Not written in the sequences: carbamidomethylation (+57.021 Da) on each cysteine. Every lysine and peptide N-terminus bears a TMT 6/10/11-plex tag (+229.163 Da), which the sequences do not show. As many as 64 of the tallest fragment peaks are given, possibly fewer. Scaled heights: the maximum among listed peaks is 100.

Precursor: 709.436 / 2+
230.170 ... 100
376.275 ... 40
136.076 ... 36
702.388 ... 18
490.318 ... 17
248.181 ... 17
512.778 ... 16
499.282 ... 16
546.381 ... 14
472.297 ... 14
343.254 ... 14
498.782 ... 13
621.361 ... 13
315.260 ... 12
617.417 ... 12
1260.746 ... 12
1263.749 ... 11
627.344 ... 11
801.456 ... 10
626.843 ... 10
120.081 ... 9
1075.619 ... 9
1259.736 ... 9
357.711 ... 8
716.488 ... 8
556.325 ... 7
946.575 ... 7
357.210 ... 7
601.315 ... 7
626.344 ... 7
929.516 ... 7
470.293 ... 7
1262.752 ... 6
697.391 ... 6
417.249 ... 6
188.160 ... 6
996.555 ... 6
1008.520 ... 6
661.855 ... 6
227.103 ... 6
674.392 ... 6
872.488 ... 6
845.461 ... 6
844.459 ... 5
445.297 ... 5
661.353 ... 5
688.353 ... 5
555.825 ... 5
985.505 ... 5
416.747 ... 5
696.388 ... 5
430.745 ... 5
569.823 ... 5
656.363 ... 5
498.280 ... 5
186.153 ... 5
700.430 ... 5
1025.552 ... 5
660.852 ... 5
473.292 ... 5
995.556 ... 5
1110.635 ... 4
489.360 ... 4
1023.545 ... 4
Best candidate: IETEVAGLK
Probability correct: 0.99
Modified residues: only the fixed ones
Calculated monoisotopic mass: 1416.8594 Da
Protein match: Mitochondrial calcium uniporter regulator 1 (MCUR1, Q96AQ8)
Taxon: Homo sapiens
Residues whose order the peaks leave open: T3-E4
Peak identities:
whole tag: 230.170
a1: 315.260
b1: 343.254
y1: 376.275
b2: 472.297
y2: 489.360
y3: 546.381
y4: 617.417
a4: 674.392
precursor-H2O(2+): 700.430
b4: 702.388
y5: 716.488
b5: 801.456
b6: 872.488
b7: 929.516
y7: 946.575
y8: 1075.619

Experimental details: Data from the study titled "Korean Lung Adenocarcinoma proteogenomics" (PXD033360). Taxonomy: Homo sapiens. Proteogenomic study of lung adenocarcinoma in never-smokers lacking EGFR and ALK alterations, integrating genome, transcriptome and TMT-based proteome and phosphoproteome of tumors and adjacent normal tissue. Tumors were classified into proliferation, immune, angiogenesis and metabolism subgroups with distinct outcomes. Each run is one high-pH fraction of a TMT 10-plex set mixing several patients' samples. Sample details: material: lung tissue; clinical group: never-smoker lung adenocarcinoma without EGFR or ALK alteration; extract: tryptic peptides, high-pH reversed-phase fraction, global proteome; fraction: 16. The proteins underwent trypsin digestion. Tandem mass spectra were obtained on Q Exactive by means of HCD fragmentation.